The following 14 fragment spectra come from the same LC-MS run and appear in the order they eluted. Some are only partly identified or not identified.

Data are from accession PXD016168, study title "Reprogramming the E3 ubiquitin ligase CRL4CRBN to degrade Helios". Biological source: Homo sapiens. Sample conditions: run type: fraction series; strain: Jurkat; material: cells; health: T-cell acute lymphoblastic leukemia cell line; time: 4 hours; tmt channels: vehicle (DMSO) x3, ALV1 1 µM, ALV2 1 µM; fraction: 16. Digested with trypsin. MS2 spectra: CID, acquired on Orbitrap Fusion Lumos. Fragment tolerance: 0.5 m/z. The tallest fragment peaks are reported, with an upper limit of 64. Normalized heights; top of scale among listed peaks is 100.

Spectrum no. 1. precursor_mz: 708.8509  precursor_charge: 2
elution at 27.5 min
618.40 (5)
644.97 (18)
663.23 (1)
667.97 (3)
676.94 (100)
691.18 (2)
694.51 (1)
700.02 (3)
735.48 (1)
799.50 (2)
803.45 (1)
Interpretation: [TMT6plex]-C[Carbamidomethyl]LDEM[Oxidation]M[Oxidation]K[TMT6plex]
Probability correct: 60%
Close rivals: n/a
Annotation: {"b3": 618.40, "parent-H2O++": 700.02}

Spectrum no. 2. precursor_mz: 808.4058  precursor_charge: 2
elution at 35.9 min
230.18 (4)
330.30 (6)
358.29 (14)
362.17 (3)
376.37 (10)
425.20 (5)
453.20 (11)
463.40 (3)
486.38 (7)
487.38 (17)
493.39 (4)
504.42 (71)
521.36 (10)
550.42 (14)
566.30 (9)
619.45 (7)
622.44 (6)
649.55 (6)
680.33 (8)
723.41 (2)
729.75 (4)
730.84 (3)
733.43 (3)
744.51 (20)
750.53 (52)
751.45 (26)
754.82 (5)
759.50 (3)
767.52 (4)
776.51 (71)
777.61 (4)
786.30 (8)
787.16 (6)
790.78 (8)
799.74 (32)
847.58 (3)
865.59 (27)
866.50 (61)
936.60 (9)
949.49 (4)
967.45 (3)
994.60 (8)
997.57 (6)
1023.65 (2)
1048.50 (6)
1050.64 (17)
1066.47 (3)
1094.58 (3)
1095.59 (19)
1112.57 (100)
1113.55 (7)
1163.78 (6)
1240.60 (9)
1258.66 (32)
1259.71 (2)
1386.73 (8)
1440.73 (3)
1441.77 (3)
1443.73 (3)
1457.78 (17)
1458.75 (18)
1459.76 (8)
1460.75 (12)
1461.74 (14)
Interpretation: [TMT6plex]-QYTEDMDQK[TMT6plex]
Probability correct: 99%
Close rivals: n/a
Bonds covered: 8 of 8
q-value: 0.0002
Protein's organism: Homo sapiens
Annotation: {"a1": 330.30, "b1": 358.29, "y1": 376.37, "y2-H2O": 486.38, "y2-NH3": 487.38, "a2": 493.39, "y2": 504.42, "b2": 521.36, "y3": 619.45, "b3": 622.44, "a4": 723.41, "y4": 750.53, "parent-H2O++": 799.74, "y5-H2O": 847.58, "y5": 865.59, "b5": 866.50, "y6": 994.60, "b6": 997.57, "b7-H2O": 1094.58, "y7": 1095.59, "b7": 1112.57, "b7 iso1": 1113.55, "b8": 1240.60, "y8": 1258.66, "y8 iso1": 1259.71}

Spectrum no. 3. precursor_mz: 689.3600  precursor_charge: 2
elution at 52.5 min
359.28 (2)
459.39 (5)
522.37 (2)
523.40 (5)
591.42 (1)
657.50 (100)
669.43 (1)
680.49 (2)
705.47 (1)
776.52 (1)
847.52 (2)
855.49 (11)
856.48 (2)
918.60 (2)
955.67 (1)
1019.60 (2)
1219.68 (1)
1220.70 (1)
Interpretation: [TMT6plex]-EYFADM[Oxidation]K[TMT6plex]
Probability correct: 90%
Close rivals: n/a
Bonds covered: 3 of 6
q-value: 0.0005
Protein's organism: Homo sapiens
Annotation: {"b2": 522.37, "y2": 523.40, "b3": 669.43, "parent-H2O++": 680.49, "b5": 855.49}

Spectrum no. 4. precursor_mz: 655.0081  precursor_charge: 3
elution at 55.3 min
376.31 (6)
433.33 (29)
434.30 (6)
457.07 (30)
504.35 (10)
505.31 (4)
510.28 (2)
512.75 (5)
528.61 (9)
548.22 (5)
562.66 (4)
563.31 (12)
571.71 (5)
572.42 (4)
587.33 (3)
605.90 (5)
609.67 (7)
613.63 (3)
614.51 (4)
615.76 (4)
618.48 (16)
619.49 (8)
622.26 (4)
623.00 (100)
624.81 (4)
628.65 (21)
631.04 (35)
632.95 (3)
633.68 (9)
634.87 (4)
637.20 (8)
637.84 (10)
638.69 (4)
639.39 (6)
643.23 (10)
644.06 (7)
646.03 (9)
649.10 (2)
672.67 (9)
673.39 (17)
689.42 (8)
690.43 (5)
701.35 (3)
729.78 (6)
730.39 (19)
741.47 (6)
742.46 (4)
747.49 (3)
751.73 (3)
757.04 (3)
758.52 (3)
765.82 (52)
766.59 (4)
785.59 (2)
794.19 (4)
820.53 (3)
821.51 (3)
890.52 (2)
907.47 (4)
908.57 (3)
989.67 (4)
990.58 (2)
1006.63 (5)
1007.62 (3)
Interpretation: unknown

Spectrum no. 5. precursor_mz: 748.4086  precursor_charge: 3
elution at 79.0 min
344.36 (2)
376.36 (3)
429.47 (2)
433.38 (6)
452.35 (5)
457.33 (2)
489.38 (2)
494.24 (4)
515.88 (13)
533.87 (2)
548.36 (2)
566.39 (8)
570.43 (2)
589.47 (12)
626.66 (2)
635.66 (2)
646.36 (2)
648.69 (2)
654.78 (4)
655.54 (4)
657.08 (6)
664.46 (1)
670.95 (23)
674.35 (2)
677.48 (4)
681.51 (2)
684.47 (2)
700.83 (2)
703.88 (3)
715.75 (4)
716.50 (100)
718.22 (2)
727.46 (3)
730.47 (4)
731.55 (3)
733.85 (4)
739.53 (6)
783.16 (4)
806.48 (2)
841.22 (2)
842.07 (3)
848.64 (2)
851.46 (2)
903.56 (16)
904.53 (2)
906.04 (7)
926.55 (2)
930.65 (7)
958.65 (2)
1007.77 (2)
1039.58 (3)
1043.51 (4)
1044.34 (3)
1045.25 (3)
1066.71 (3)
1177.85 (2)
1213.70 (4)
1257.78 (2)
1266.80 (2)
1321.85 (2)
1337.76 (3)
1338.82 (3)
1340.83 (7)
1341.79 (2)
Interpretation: [TMT6plex]-DDSK[TMT6plex]SSVYLQM[Oxidation]NILR
Probability correct: 40%
Close rivals: n/a
Annotation: {"y7++": 452.35, "b7++": 589.47, "b9++": 727.46, "y7": 903.56, "y8": 1066.71, "b8": 1340.83, "b8 iso1": 1341.79}

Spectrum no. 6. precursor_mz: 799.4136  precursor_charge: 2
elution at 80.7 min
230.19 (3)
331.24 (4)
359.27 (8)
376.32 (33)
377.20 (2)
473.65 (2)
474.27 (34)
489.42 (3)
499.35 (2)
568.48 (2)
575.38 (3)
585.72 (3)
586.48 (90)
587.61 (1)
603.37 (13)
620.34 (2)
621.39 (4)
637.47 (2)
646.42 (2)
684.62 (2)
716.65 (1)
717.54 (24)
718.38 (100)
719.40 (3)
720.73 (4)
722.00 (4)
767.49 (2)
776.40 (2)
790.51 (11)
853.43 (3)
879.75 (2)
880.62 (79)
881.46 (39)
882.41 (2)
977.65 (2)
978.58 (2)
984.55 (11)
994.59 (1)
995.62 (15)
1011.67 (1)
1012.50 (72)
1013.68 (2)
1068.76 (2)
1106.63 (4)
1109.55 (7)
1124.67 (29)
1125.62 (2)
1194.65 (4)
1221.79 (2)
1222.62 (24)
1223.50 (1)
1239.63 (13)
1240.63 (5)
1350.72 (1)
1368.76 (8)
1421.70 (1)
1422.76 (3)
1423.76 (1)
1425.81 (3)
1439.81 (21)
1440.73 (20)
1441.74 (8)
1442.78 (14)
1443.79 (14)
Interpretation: [TMT6plex]-EDEDYMPIK[TMT6plex]
Probability correct: 99%
Close rivals: n/a
Bonds covered: 8 of 8
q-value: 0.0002
Protein's organism: Homo sapiens
Annotation: {"a1": 331.24, "b1": 359.27, "y1": 376.32, "y1 iso1": 377.20, "b2": 474.27, "y2": 489.42, "y3-H2O": 568.48, "a3": 575.38, "y3": 586.48, "y3 iso1": 587.61, "b3": 603.37, "y8++": 620.34, "y4": 717.54, "b4": 718.38, "b4 iso1": 719.40, "parent-H2O++": 790.51, "a5": 853.43, "y5": 880.62, "y6-H2O": 977.65, "a6": 984.55, "y6": 995.62, "b6": 1012.50, "b6 iso1": 1013.68, "y7-H2O": 1106.63, "b7": 1109.55, "y7": 1124.67, "y7 iso1": 1125.62, "a8": 1194.65, "b8": 1222.62, "b8 iso1": 1223.50, "y8": 1239.63, "y8 iso1": 1240.63}

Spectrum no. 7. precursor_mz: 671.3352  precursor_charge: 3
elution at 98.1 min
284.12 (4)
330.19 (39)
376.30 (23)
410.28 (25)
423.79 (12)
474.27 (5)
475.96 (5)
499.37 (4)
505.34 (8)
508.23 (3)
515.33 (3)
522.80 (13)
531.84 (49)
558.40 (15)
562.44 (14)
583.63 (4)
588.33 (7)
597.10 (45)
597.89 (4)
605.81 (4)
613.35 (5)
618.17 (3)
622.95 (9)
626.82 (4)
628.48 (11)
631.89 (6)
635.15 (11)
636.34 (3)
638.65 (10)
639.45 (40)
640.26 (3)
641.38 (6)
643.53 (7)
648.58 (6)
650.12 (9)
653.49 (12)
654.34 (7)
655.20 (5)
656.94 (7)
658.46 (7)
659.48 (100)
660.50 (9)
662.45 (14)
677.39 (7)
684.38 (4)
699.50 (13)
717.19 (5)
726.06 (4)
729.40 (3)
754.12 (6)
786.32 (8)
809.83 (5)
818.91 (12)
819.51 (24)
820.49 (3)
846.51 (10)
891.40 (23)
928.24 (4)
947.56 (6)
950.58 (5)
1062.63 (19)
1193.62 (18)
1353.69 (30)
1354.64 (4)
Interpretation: [TMT6plex]-GLDIAM[Oxidation]TDMC[Carbamidomethyl]PGEK[TMT6plex]
Probability correct: 99%
Close rivals: n/a
Bonds covered: 11 of 13
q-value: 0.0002
Protein's organism: Homo sapiens
Annotation: {"y4++": 330.19, "y1": 376.30, "y5++": 410.28, "b6++": 423.79, "b7++": 474.27, "y6++": 475.96, "y2": 505.34, "b3": 515.33, "b8-H2O++": 522.80, "b8++": 531.84, "y3": 562.44, "b9-H2O++": 588.33, "b9++": 597.10, "b4": 628.48, "y4-H2O": 641.38, "y4": 659.48, "y4 iso1": 660.50, "b10++": 677.39, "b5": 699.50, "b11++": 726.06, "b13++": 818.91, "y5": 819.51, "y5 iso1": 820.49, "b6": 846.51, "b7": 947.56, "y6": 950.58, "b8": 1062.63, "b9": 1193.62, "b10": 1353.69, "b10 iso1": 1354.64}

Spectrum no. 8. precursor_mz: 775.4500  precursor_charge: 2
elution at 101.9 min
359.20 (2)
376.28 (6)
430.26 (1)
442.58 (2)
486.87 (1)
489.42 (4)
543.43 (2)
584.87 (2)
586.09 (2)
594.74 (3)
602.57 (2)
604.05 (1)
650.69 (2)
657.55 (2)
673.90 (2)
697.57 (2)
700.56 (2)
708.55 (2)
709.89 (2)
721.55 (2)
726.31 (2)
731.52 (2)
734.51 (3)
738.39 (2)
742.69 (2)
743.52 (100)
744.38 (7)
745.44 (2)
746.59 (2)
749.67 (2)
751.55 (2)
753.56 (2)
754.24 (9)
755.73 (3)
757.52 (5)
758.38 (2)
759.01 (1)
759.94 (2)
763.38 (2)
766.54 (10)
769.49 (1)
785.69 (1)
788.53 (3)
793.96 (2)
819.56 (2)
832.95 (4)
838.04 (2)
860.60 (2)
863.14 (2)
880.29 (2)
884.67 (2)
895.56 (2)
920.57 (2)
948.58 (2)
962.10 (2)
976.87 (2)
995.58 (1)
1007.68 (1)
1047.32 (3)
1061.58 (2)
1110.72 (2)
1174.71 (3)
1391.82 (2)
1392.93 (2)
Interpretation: [TMT6plex]-EALM[Oxidation]EEILK[TMT6plex]
Probability correct: 90%
Close rivals: n/a
Bonds covered: 4 of 8
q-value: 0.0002
Annotation: {"y1": 376.28, "y2": 489.42, "y4": 731.52, "parent-H2O++": 766.54, "b5": 819.56, "y5": 860.60}

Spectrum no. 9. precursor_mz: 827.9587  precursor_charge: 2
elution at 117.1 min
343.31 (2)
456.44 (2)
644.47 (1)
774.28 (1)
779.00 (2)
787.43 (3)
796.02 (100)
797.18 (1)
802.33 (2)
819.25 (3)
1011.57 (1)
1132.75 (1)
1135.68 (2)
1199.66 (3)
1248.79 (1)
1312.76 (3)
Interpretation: [TMT6plex]-LIGMNC[Carbamidomethyl]TLM[Oxidation]K[TMT6plex]
Probability correct: 90%
Close rivals: n/a
Bonds covered: 4 of 9
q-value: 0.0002
Protein's organism: Homo sapiens
Annotation: {"b1": 343.31, "b2": 456.44, "b4": 644.47, "parent-H2O++": 819.25, "y6": 1011.57, "b8": 1132.75, "y8": 1199.66, "y9": 1312.76}

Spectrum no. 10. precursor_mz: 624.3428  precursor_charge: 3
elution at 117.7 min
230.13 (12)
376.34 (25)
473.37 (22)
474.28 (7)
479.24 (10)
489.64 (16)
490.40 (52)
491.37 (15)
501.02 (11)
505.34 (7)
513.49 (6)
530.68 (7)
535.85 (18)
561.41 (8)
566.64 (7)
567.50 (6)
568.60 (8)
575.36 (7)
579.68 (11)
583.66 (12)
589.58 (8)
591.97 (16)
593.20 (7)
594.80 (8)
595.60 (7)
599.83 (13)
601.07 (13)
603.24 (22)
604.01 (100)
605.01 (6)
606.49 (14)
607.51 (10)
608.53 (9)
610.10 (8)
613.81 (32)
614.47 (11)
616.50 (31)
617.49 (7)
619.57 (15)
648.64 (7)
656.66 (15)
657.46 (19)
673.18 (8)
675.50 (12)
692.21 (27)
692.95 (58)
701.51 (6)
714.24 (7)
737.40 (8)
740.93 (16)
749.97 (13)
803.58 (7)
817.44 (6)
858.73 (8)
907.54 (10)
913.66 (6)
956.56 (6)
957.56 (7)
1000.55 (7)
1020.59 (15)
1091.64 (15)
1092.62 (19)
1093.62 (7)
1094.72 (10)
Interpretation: not identified

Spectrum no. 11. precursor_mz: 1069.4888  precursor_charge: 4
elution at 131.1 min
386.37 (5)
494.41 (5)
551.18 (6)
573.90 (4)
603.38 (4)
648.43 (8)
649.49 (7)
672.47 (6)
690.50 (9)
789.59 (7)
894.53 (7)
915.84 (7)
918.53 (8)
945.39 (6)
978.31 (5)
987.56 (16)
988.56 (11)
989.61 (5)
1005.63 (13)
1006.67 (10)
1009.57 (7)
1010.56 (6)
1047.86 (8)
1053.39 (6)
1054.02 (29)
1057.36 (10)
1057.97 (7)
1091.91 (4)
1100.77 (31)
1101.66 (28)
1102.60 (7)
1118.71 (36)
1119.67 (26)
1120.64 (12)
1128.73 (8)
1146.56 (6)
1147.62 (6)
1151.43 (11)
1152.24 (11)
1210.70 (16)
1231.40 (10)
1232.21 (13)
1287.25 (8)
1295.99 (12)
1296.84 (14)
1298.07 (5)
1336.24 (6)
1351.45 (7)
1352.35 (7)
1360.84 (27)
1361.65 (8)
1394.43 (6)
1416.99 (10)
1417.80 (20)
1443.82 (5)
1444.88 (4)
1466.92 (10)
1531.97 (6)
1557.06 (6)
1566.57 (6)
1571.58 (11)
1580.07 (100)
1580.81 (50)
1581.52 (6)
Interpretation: [TMT6plex]-SQSASVESIPEVLEEC[Carbamidomethyl]TSPADHSDSASVHDMDYVNPR
Probability correct: 99%
Close rivals: n/a
Bonds covered: 17 of 36
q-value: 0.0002
Protein's organism: Homo sapiens
Annotation: {"y3": 386.37, "y9++": 573.90, "b4": 603.38, "y5": 648.43, "b5": 690.50, "b6": 789.59, "y7": 894.53, "b7": 918.53, "b8-H2O": 987.56, "b8-H2O iso1": 988.56, "b8": 1005.63, "b8 iso1": 1006.67, "y8": 1009.57, "y19++": 1057.36, "y20++": 1100.77, "b9": 1118.71, "b9 iso1": 1119.67, "y9": 1146.56, "y21++": 1151.43, "y22++": 1231.40, "y23++": 1295.99, "y25++": 1416.99, "b12": 1443.82, "b12 iso1": 1444.88}

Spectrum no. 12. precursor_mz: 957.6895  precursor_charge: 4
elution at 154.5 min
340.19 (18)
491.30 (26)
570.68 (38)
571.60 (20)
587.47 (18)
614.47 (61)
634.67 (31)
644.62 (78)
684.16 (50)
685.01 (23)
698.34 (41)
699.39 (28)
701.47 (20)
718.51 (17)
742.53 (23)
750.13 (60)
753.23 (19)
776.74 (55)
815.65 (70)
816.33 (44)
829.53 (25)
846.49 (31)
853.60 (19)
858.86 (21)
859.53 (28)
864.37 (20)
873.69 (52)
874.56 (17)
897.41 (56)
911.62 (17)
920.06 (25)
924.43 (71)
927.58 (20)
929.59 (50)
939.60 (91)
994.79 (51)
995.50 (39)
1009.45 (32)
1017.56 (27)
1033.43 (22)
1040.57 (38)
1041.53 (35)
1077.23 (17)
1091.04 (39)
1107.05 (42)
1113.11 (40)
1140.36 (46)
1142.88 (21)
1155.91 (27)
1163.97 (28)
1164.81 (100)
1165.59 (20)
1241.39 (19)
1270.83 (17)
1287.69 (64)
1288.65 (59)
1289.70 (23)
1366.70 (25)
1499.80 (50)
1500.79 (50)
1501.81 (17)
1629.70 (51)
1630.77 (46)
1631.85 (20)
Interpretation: none found

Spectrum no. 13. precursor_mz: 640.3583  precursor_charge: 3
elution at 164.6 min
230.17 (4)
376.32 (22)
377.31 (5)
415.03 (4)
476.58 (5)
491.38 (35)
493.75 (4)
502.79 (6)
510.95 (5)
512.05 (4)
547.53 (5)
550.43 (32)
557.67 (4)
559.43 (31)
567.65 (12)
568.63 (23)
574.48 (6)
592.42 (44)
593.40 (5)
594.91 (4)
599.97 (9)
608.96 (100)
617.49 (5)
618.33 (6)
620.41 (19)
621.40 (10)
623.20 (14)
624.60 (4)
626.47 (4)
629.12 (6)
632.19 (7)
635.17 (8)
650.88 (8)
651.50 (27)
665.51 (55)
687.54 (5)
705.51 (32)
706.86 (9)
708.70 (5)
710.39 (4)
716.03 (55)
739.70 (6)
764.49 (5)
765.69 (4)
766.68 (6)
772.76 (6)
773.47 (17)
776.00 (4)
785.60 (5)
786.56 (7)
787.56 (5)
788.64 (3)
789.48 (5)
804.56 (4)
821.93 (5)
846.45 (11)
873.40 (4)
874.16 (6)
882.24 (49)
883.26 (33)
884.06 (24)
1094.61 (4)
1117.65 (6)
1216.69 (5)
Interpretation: unidentified

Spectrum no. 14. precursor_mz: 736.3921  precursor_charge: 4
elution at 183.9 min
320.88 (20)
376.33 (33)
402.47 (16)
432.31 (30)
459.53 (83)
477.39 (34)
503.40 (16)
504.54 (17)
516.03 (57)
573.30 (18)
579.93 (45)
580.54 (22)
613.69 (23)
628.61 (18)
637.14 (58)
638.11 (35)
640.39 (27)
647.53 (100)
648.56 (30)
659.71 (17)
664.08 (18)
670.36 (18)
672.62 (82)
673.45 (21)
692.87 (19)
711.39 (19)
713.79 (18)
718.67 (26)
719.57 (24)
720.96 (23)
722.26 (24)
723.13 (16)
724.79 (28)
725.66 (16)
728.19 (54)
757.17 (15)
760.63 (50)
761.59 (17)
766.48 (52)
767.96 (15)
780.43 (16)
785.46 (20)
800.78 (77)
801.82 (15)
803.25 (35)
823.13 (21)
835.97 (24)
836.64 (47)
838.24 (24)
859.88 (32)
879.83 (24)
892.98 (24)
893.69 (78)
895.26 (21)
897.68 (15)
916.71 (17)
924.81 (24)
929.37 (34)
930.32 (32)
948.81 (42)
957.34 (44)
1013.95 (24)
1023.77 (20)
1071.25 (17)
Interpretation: not identified